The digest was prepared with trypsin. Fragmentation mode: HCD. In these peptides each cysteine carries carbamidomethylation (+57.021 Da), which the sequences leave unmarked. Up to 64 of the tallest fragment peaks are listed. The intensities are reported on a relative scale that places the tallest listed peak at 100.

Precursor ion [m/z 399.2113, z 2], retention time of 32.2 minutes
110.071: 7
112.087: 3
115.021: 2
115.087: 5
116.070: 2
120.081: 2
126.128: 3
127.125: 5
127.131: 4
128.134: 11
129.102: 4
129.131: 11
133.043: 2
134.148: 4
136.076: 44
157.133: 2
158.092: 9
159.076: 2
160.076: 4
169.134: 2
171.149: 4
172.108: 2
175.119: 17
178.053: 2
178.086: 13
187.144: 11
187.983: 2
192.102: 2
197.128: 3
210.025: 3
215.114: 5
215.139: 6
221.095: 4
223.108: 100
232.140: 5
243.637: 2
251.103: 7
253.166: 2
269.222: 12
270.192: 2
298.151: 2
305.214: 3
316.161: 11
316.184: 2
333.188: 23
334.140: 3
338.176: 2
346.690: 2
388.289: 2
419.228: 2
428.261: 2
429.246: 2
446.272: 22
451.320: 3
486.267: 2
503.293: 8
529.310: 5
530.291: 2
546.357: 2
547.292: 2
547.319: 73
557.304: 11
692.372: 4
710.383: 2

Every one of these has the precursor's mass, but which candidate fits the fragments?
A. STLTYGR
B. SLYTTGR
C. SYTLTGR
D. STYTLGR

C

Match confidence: 0.99
Fragment assignments:
ion	m/z
imm. R-NH3	112.087
imm. Y	136.076
y1-NH3	158.092
TG internal	159.076
y1	175.119
TL-CO internal	187.144
TL-H2O internal	197.128
y2-NH3	215.114
TL internal	215.139
a2	223.108
y2	232.140
b2	251.103
y3-NH3	316.161
TLT internal	316.184
y3	333.188
b3-H2O	334.140
y6-H2O(2+)	346.690
y4-H2O	428.261
y4-NH3	429.246
y4	446.272
y5-H2O	529.310
y5-NH3	530.291
y5	547.319
y6-H2O	692.372
y6	710.383